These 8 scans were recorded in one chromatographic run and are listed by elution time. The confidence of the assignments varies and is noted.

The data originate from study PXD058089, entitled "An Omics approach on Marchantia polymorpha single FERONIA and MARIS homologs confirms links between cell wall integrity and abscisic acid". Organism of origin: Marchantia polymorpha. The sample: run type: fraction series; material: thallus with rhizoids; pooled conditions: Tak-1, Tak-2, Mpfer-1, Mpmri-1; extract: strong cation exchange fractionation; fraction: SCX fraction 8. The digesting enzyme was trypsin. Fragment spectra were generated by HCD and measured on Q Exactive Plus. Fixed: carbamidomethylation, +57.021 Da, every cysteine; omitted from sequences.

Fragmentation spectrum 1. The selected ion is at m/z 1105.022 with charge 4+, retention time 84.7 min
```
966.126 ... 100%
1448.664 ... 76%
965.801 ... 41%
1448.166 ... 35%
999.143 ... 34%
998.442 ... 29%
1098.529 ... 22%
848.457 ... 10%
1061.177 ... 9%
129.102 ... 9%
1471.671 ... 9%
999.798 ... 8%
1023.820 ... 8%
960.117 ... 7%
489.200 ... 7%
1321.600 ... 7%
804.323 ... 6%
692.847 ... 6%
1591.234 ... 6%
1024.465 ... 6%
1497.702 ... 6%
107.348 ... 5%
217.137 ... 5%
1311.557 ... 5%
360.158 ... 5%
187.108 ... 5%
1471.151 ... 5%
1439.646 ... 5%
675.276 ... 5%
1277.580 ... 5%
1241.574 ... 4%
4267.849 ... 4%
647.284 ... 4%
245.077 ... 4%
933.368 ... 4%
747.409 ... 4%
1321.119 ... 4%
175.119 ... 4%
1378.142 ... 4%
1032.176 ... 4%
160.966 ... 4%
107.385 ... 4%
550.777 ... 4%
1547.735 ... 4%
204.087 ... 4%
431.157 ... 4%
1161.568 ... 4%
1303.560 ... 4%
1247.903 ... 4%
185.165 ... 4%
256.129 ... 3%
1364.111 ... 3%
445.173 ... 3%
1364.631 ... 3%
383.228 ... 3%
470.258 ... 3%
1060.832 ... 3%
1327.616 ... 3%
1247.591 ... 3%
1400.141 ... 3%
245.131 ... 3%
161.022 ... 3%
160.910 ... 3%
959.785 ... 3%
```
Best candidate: MLDEWEESTLSVVPASSAGNSN(deam)LPDREDGQVHDTPSFIQR selected as M+2
Probability: 40%
Next best: MLDEWEESTLSVVPASSAGN(deam)SNLPDREDGQVHDTPSFIQR selected as M+2 (35%); MLDEWEESTLSVVPASSAGNSNLPDREDGQVHDTPSFIQR selected as M+3 (10%)
Fragment matches, assuming the first:
175.119  y1
187.108  int SV
217.137  a2
245.077  int DE
245.131  b2
256.129  int PAS
360.158  b3
383.228  int SVVP
431.157  int DEW
445.173  int EWE
489.200  b4
550.777  y9^2+
647.284  a5
675.276  b5
692.847  y12^2+
747.409  y6
804.323  b6
848.457  y7
933.368  b7
966.126  y27^3+
999.143  y28^3+
1032.176  y29^3+
1061.177  y30^3+
1161.568  y33^3+
1247.591  y35^3+
1277.580  y23^2+
1303.560  b11-H2O
1321.119  y24^2+
1364.631  y25^2+
1400.141  y26^2+
1439.646  y27-H2O^2+
1448.664  y27^2+
1547.735  y29^2+
1591.234  y30^2+

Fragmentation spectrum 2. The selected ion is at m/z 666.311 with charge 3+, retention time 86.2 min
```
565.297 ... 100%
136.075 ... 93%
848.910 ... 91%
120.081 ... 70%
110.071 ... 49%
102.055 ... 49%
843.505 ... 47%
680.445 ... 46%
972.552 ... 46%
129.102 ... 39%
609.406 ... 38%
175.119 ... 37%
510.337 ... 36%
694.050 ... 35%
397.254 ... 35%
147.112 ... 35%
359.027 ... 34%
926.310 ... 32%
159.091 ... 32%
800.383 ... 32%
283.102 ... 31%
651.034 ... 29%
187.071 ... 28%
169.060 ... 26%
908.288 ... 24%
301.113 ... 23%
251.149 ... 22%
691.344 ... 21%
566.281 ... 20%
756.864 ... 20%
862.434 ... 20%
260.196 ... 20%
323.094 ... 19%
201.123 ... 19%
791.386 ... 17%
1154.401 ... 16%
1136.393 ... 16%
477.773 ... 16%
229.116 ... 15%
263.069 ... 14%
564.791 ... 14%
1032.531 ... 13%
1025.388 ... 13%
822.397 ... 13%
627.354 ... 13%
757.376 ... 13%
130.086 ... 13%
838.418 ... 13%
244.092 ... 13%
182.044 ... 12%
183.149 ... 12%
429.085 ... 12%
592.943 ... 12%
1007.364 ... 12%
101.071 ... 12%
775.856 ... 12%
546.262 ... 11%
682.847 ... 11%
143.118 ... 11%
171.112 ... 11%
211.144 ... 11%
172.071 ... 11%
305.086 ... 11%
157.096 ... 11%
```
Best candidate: unknown

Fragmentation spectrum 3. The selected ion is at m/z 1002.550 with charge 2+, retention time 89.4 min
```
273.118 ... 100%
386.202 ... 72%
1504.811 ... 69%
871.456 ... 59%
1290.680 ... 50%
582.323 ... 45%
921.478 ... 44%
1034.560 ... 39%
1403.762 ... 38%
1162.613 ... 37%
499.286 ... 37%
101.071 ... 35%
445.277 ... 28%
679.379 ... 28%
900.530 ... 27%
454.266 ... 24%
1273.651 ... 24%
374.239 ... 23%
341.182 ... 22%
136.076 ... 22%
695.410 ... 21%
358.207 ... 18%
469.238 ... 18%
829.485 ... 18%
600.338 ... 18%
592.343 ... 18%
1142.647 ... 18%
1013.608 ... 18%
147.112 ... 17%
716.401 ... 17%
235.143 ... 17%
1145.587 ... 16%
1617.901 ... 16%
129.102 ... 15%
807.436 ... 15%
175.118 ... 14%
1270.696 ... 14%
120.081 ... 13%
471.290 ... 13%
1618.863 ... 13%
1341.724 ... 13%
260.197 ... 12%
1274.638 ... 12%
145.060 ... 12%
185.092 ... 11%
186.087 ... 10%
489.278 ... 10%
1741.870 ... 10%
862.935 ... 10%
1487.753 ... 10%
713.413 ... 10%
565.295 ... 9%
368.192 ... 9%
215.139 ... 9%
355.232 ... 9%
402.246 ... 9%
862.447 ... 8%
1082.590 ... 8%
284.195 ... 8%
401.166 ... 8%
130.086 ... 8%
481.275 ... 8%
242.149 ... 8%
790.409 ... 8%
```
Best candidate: SGQLLTLQQLNQSFANIK selected as M+1
Probability: 99%
Next best: -
Modified residues: none | Elemental formula: C88H147N25O28 | Monoisotopic mass: 2002.0847 Da | Bonds covered: 16 of 17 | From protein: Translin-associated protein X (AXG93_2550s1290, A0A176VNB3) | Order not fixed by the main ion series: S1-G2
Fragment matches:
101.071  imm(Q)
120.081  imm(F)
129.102  y1-H2O
130.086  y1-NH3
145.060  b2
147.112  y1
186.087  int GQ
215.139  int LT
242.149  int QL
260.197  y2
273.118  b3
355.232  int QLL
358.207  a4
368.192  b4-H2O
374.239  y3
386.202  b4
445.277  y4
471.290  a5
481.275  b5-H2O
499.286  b5
582.323  b6-H2O
592.343  y5
600.338  b6
679.379  y6
695.410  b7-H2O
713.413  b7
790.409  y7-NH3
807.436  y7
921.478  y8
1034.560  y9
1145.587  y10-NH3
1162.613  y10
1273.651  y11-NH3
1290.680  y11
1403.762  y12
1504.811  y13
1617.901  y14

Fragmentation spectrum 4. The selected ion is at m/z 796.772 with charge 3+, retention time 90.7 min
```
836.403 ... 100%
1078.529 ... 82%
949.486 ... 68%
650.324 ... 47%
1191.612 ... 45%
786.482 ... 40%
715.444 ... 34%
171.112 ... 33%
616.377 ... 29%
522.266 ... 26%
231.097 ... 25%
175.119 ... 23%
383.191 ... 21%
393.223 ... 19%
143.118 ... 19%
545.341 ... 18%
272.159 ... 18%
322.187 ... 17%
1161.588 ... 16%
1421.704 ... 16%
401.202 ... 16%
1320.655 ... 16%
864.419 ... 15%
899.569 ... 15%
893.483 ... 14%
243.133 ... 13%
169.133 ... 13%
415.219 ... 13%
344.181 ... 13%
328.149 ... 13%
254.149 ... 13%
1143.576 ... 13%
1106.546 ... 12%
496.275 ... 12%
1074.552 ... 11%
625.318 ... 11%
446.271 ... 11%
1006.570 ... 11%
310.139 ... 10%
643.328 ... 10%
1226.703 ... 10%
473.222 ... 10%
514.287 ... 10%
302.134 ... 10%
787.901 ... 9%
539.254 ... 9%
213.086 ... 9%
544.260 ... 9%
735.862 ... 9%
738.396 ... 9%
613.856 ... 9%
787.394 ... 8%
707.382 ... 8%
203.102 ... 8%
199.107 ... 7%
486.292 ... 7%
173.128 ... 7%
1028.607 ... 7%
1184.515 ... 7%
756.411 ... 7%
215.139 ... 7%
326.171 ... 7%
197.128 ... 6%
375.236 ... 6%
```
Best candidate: SQSVHPLDPLSPTEIAVAVATVR selected as M+1
Probability: 99%
Next best: -
Modified residues: none | Elemental formula: C105H175N29O34 | Monoisotopic mass: 2386.2856 Da | Bonds covered: 13 of 22 | From protein: Amine oxidase (AXG93_1712s1460, A0A176W1A2) | Order not fixed by the main ion series: S1-H5, P6-D8, P9-L10, P12-T13, T21-V22
Fragment matches:
175.119  y1
254.149  int VAT-H2O
272.159  int VAT
310.139  int PTE-H2O
326.171  int PLD
328.149  int PTE
344.181  int TEI
375.236  y3
415.219  int TEIA
446.271  y4
496.275  int PLSPT
539.254  b5
545.341  y5
613.856  y12^2+
616.377  y6
625.318  int PLSPTE
715.444  y7
735.862  b14-H2O^2+
786.482  y8
864.419  b8
899.569  y9
1028.607  y10
1074.552  b10
1143.576  b11-H2O
1161.588  b11
1226.703  y12

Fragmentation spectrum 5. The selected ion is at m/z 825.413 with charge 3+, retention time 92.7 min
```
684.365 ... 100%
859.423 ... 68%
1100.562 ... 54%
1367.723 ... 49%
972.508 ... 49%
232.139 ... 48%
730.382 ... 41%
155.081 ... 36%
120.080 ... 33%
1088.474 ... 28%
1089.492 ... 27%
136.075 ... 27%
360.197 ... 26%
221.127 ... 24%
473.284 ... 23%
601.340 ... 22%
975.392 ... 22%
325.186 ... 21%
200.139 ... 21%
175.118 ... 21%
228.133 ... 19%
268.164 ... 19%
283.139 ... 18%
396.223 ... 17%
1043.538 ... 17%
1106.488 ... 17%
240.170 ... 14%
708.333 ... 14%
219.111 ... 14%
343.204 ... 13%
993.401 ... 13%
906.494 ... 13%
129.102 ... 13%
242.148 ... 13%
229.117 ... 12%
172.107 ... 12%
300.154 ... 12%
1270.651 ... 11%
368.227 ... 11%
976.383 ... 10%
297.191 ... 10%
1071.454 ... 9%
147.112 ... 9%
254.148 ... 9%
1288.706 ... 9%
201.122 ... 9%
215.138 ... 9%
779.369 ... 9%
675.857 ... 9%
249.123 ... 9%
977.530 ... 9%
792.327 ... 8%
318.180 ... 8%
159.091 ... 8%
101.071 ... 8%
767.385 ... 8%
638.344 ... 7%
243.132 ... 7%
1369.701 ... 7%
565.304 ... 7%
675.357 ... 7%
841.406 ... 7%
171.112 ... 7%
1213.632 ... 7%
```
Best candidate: NLSAMM(ox)QGGSIPGLGALEEQLQGR selected as M+1
Probability: 50%
Next best: NLSAM(ox)MQGGSIPGLGALEEQLQGR selected as M+1 (50%)
Fragment matches, assuming the first:
101.071  imm(Q)
155.081  int PG
171.112  int GL
175.118  y1
200.139  a2
201.122  int LS
215.138  int LE-CO
228.133  b2
232.139  y2
242.148  int QL
243.132  int LE
268.164  int IPG
325.186  int PGLG
360.197  y3
396.223  int PGLGA
473.284  y4
601.340  y5
675.357  y13-H2O^2+
675.857  y13-NH3^2+
684.365  y13^2+
730.382  y6
792.327  b7
841.406  y7-H2O
859.423  y7
972.508  y8
975.392  b10-H2O
976.383  b10-NH3
993.401  b10
1043.538  y9
1088.474  b11-H2O
1100.562  y10
1106.488  b11
1367.723  y13

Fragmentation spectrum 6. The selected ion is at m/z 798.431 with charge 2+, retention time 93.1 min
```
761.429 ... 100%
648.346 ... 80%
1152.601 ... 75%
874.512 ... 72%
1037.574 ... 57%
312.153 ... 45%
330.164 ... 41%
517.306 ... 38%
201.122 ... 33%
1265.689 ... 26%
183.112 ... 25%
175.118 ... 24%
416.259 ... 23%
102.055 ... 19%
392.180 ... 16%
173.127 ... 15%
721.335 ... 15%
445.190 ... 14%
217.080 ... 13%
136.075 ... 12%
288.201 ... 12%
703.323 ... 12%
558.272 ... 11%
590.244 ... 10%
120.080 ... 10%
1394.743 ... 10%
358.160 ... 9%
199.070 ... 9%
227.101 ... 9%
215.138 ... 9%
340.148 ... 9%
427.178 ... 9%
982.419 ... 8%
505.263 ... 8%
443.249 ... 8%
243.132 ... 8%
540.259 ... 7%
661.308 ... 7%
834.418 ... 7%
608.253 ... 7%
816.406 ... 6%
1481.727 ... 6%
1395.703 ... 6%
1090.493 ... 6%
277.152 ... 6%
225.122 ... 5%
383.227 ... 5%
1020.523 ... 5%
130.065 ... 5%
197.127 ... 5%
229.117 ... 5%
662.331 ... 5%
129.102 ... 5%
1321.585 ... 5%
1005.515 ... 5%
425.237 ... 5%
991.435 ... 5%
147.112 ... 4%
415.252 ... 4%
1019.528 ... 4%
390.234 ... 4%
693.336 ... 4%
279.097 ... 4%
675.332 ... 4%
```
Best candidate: LSELDYLIMTQIR selected as M+1
Probability: 99%
Next best: -
Modified residues: none | Elemental formula: C71H119N17O22S | Monoisotopic mass: 1593.8436 Da | Bonds covered: 11 of 12 | Order not fixed by the main ion series: L1-S2
Fragment matches:
102.055  imm(E)
136.075  imm(Y)
173.127  a2
175.118  y1
183.112  b2-H2O
199.070  int SE-H2O
201.122  b2
215.138  int EL-CO
217.080  int SE
225.122  int EL-H2O
229.117  int LD
243.132  int EL
277.152  int YL
279.097  int DY
288.201  y2
312.153  b3-H2O
330.164  b3
340.148  int ELD-H2O
358.160  int ELD
390.234  int YLI
392.180  int LDY
415.252  a4
416.259  y3
425.237  b4-H2O
443.249  b4
445.190  int SELD
505.263  int LDYL
517.306  y4
540.259  b5-H2O
558.272  b5
648.346  y5
693.336  a6
703.323  b6-H2O
721.335  b6
761.429  y6
816.406  b7-H2O
834.418  b7
874.512  y7
1037.574  y8
1152.601  y9
1265.689  y10

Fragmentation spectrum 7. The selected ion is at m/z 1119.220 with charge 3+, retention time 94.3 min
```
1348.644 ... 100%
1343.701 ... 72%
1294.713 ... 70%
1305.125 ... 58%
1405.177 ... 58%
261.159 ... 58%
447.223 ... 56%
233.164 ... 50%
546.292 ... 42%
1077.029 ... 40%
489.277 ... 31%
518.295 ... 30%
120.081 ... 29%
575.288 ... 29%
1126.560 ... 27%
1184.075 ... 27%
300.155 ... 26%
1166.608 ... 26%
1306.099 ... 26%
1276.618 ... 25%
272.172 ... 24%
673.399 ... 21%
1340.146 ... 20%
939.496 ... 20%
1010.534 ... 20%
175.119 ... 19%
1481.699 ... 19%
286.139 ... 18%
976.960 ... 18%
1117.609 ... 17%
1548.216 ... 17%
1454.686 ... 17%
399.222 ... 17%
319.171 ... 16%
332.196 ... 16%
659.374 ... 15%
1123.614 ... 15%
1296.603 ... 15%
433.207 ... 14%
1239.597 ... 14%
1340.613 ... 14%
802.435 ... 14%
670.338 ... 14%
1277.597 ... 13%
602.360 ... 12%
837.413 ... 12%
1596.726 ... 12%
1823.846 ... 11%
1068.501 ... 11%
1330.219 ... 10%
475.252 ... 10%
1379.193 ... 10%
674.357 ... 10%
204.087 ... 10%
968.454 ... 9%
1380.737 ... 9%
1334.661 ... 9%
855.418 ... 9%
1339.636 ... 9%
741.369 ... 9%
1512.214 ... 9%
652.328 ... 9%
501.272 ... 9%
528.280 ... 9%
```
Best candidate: FLADVLSGGQDVSIENLDNEDLAHEALGLGSR selected as M+1
Probability: 99%
Next best: -
Modified residues: none | Elemental formula: C143H228N40O53 | Monoisotopic mass: 3353.6375 Da | Bonds covered: 22 of 31 | Order not fixed by the main ion series: F1-L2, G9-Q10, S13-I14, E15-N16, L17-D18, N19-D21, G28-L29, G30-S31
Fragment matches:
120.081  imm(F)
175.119  y1
233.164  a2
261.159  b2
286.139  int ADV
300.155  int LAD
319.171  y3
332.196  b3
399.222  int LADV
447.223  b4
489.277  y5
518.295  a5
528.280  b5-H2O
546.292  b5
602.360  y6
659.374  b6
673.399  y7
741.369  y14^2+
802.435  y8
855.418  y16^2+
939.496  y9
968.454  y18-NH3^2+
976.960  y18^2+
1010.534  y10
1068.501  y20-NH3^2+
1077.029  y20^2+
1123.614  y11
1126.560  y21^2+
1184.075  y22^2+
1239.597  y23-NH3^2+
1276.618  y24^2+
1296.603  y25-NH3^2+
1305.125  y25^2+
1339.636  y26-H2O^2+
1340.146  y26-H2O^2+ M+1
1348.644  y26^2+
1405.177  y27^2+
1512.214  y29^2+

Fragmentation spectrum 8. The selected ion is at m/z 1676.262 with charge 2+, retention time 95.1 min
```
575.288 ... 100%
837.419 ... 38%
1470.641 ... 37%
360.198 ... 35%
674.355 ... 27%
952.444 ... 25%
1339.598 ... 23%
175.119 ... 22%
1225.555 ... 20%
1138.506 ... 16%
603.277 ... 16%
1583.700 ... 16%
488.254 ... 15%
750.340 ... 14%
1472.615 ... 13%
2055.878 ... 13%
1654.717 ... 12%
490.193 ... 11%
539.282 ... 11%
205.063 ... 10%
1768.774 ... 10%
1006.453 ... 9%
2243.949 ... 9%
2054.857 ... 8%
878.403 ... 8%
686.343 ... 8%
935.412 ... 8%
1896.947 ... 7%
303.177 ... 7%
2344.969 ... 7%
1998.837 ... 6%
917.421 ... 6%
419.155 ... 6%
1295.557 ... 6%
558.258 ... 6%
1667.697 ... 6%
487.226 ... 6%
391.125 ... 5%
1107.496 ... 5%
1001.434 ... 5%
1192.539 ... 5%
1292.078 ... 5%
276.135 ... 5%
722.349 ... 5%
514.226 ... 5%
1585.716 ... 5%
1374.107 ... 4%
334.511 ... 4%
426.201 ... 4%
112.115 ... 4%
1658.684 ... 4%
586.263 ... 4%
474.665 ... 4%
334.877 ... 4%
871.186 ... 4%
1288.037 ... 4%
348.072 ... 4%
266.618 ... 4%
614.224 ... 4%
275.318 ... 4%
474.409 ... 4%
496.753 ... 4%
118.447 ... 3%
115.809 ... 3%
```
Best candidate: GM(ox)VDALFQGATGMGTQNAIMNSWDYVSQGQR selected as M+2
Probability: 95%
Next best: -
Modified residues: oxidation on M2 | Elemental formula: C141H217N41O48S3 | Monoisotopic mass: 3348.4962 Da | Bonds covered: 24 of 30 | Order not fixed by the main ion series: G1-M2, V3-D4, G12-M13, G14-Q16, N17-A18
Fragment matches:
175.119  y1
205.063  b2
276.135  a3
303.177  y2
360.198  y3
419.155  b4
488.254  y4
490.193  b5
539.282  b6-CH4SO
558.258  y5-NH3
575.288  y5
603.277  b6
674.355  y6
686.343  b7-CH4SO
722.349  a7
750.340  b7
837.419  y7
878.403  b8
917.421  b9-H2O
935.412  b9
952.444  y8
1006.453  b10
1107.496  b11
1138.506  y9
1225.555  y10
1292.078  y24-NH3^2+
1295.557  b13
1339.598  y11
1374.107  y25^2+
1470.641  y12
1583.700  y13
1768.774  y15